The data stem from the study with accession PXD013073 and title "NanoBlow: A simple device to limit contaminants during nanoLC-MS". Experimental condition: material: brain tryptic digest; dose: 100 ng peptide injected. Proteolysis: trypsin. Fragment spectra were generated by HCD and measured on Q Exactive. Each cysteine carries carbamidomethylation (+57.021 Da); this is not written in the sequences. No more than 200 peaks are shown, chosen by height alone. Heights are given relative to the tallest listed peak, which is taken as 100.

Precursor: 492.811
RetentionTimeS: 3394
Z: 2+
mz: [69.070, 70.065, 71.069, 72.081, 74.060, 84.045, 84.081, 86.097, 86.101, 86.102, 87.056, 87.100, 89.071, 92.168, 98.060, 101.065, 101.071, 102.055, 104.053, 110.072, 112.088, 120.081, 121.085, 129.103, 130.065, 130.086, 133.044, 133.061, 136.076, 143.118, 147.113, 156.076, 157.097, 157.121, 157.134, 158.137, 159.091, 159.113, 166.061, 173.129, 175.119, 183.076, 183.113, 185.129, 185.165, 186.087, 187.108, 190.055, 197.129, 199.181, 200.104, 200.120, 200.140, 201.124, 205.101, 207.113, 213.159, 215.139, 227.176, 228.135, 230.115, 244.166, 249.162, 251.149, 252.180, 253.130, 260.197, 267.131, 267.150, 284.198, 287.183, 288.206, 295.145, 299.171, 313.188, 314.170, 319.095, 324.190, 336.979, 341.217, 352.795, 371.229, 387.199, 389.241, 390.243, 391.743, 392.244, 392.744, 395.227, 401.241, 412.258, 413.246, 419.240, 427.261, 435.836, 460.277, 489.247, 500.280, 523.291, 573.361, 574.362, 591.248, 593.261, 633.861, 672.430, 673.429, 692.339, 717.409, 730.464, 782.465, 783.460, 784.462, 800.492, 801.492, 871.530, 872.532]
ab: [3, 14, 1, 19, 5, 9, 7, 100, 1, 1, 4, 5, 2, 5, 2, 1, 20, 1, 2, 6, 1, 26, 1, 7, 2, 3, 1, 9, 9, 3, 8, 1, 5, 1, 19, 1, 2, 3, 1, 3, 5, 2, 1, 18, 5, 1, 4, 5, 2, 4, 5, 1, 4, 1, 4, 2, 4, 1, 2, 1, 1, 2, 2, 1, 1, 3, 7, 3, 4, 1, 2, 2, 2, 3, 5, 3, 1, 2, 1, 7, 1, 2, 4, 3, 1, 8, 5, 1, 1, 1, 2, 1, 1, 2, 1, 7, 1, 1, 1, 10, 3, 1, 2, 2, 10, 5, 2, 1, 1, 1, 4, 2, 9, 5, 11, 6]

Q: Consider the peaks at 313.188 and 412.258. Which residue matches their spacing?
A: Difference 99.070, in line with valine (V) (residue mass 99.068).

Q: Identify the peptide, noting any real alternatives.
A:
  IAQVLAELK (very high)

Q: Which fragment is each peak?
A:
ion	m/z
y1	147.113
y2	260.197
y3	389.241
y4	460.277
y5	573.361
y5^2+	287.183
y6	672.430
y7	800.492
y8	871.530
b2	185.129
b3	313.188
b4	412.258
y1-18	129.103
y1-17	130.086
y3-18	371.229
y7-17	783.460
y7-18^2+	391.743
y8-18^2+	427.261
b4-17	395.227
a2	157.134
int(VL-28)	185.165
int(AQ)	200.104
int(QV-28)	200.140
int(VL)	213.159
int(QV)	228.135
int(VLA)	284.198
int(AQV)	299.171
int(LAE)	314.170
int(QVL)	341.217
imm V	72.081
imm E-18	84.045
imm K-17	84.081
imm L/I	86.097
imm Q	101.071
imm E	102.055
a2 isotope	158.137
y3 isotope	390.243
y7-18^2+ isotope	392.244
y7-18^2+ 2nd isotope	392.744
y5 isotope	574.362
y6 isotope	673.429
y7-17 isotope	784.462
y7 isotope	801.492
y8 isotope	872.532

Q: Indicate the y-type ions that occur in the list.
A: y1, y2, y3, y4, y5, y6, y7 and y8.

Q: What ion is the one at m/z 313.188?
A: The peak at m/z 313.188 belongs to b3, i.e. the first 3 residues (IAQ), charge 1+.